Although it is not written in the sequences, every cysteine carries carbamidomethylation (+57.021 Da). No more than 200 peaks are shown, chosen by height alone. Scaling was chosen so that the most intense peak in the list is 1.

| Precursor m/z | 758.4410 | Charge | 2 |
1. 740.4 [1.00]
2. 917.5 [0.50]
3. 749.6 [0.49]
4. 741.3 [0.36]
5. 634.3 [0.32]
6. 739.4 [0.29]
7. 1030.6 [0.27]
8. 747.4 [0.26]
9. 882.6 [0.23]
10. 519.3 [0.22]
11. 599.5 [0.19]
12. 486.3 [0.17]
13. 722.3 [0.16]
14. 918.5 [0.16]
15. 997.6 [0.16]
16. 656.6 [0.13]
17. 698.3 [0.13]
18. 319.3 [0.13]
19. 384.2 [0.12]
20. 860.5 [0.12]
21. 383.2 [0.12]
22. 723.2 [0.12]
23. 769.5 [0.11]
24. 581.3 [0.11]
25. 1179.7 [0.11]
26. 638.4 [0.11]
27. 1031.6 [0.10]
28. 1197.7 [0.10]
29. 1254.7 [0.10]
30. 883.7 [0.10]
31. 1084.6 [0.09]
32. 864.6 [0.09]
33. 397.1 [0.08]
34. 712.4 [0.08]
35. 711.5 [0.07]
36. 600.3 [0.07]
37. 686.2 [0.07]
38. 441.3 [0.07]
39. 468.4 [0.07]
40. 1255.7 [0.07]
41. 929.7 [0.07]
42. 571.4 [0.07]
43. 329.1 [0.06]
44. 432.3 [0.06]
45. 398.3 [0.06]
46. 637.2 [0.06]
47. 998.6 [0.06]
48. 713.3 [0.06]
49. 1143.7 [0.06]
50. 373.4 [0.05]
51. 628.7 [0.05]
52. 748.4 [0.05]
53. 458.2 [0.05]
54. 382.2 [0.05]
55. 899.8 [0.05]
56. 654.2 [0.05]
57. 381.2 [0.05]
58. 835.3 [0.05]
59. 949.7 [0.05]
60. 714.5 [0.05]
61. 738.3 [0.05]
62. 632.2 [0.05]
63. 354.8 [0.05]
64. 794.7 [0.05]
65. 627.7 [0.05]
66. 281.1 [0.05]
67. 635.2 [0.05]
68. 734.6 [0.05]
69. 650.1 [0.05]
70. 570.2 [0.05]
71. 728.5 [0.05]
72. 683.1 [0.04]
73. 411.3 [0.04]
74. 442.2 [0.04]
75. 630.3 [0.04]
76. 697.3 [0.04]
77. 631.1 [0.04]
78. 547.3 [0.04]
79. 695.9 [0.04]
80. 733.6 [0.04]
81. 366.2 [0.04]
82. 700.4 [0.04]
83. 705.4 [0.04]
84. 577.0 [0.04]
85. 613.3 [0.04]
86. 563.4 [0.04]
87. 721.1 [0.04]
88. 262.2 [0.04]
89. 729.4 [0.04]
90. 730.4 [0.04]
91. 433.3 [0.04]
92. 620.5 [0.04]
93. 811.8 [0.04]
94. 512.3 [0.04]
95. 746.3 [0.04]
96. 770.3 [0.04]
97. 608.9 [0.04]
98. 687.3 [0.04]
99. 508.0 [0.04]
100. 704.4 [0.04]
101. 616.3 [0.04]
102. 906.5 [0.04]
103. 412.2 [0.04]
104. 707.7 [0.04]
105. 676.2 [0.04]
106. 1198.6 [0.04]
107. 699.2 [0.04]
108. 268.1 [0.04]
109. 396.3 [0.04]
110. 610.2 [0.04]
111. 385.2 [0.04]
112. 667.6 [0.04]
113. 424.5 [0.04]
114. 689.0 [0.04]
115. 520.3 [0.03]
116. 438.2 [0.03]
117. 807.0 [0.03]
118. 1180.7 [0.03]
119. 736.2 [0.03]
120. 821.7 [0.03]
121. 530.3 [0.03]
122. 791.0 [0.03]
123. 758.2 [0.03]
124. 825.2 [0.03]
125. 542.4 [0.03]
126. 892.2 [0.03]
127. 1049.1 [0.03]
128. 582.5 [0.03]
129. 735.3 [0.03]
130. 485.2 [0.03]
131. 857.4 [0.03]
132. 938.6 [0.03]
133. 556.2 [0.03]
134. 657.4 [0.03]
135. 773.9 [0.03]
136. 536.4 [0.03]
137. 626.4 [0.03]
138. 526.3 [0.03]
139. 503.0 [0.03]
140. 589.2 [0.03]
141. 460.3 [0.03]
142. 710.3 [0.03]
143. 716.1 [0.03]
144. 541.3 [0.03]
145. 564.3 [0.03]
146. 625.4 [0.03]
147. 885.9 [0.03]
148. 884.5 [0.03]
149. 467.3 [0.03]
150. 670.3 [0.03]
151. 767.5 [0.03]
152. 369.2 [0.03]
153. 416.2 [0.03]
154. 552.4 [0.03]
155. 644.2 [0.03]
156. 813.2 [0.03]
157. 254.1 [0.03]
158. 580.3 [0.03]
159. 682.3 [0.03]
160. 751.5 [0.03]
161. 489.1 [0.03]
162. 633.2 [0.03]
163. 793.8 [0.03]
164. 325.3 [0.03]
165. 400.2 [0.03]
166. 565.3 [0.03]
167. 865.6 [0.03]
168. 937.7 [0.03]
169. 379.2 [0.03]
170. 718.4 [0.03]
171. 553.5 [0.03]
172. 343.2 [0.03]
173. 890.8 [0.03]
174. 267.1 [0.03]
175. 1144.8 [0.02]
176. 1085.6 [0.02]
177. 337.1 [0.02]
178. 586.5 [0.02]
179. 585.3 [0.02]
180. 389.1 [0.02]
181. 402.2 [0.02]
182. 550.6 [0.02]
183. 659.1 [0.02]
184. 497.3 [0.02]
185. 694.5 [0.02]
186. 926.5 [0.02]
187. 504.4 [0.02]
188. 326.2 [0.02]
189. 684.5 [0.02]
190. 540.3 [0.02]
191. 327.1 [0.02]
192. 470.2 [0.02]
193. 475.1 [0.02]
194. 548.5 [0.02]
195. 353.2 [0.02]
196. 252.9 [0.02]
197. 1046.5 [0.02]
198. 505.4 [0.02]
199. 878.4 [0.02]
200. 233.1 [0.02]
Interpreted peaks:
y9	917.5
precursor-H2O^2+	749.6
y6	634.3
y10	1030.6
y7	747.4
b9	882.6
y5	519.3
b6	599.5
b5	486.3
y9 M+1	918.5
b10	997.6
y3	319.3
y8	860.5
b8	769.5
b6-H2O	581.3
b12-H2O	1179.7
b7-H2O	638.4
y10 M+1	1031.6
b12 or y12-NH3	1197.7
b13	1254.7
b9 M+1	883.7
b11	1084.6
b9-H2O	864.6
b6 M+1	600.3
b13 M+1	1255.7
a6	571.4
y4	432.3
b10 M+1	998.6
y11	1143.7
y7 M+1	748.4
y6 M+1	635.2
y2	262.2
b8 M+1	770.3
y5 M+1	520.3
b12-H2O M+1	1180.7
b6-H2O M+1	582.5
b8-H2O	751.5
b9-H2O M+1	865.6
y11 M+1	1144.8
b11 M+1	1085.6
Proposed peptide: STLAIIGLIDSLGSR (prob. 99%)
Molecular formula: C66H118N18O22; Monoisotopic mass: 1514.8668 Da; Explained intensity: 39%; From protein: Dimethylaniline monooxygenase [N-oxide-forming] (FMO1, A0A3Q2H2F7); Precursor neutral mass: 1514.867 Da; Residues whose order the peaks leave open: S1-A4, S14-R15

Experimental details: The biological material was derived from Equus caballus. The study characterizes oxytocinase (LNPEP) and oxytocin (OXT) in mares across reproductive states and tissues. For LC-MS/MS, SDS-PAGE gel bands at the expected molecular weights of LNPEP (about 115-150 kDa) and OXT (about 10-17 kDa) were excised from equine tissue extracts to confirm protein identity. Digest: trypsin. Spectra from Orbitrap Fusion. Low-resolution MS/MS; allow 0.5 m/z on fragment masses.